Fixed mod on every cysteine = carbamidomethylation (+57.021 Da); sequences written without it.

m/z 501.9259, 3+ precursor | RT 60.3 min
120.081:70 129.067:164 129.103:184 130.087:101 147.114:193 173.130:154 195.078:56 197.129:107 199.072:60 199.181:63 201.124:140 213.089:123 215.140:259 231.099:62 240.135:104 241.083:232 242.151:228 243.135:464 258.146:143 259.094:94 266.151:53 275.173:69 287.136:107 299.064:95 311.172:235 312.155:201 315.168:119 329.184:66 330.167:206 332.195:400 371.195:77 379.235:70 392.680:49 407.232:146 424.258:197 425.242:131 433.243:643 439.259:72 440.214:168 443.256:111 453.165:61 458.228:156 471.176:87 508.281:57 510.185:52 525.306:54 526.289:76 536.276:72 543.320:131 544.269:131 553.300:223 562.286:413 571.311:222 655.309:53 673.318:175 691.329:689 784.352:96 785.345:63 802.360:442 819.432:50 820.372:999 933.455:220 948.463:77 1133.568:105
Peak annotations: 147.114 (y1 +K) | 275.173 (y2 +Q) | 332.195 (y3 +G) | 433.243 (y4 +T) | 562.286 (y5 +E) | 691.329 (y6 +E) | 820.372 (y7 +E) | 933.455 (y8 +I) | 1133.568 (y10 +SL) | 129.067 (b2 +GA) | 242.151 (b3 +L) | 371.195 (b4 +E) | 458.228 (b5 +S) | 571.311 (b6 +L) | 129.103 (y1-H2O) | 130.087 (y1-NH3) | 258.146 (y2-NH3) | 315.168 (y3-NH3) | 544.269 (y5-H2O) | 673.318 (y6-H2O) | 802.360 (y7-H2O) | 440.214 (b5-H2O) | 553.300 (b6-H2O) | 543.320 (a6) | 173.130 (int SL-CO) | 201.124 (int SL) | 213.089 (int ET-H2O) | 215.140 (int LE-CO) | 231.099 (int ET) | 241.083 (int EE-H2O) | 243.135 (int LE) | 259.094 (int EE) | 287.136 (int TGQ) | 312.155 (int LES-H2O) | 330.167 (int LES) | 443.256 (int LESL)
Ranked matches: {"GALESLIEEETGQK": "firm"}
Calculated monoisotopic mass: 1502.7464 Da; Protein match: Progonadoliberin-1 (GNRH1, P01148); Organism: Homo sapiens

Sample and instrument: The material is from Homo sapiens. Proteins were subjected to digestion with trypsin. Fragmentation: HCD.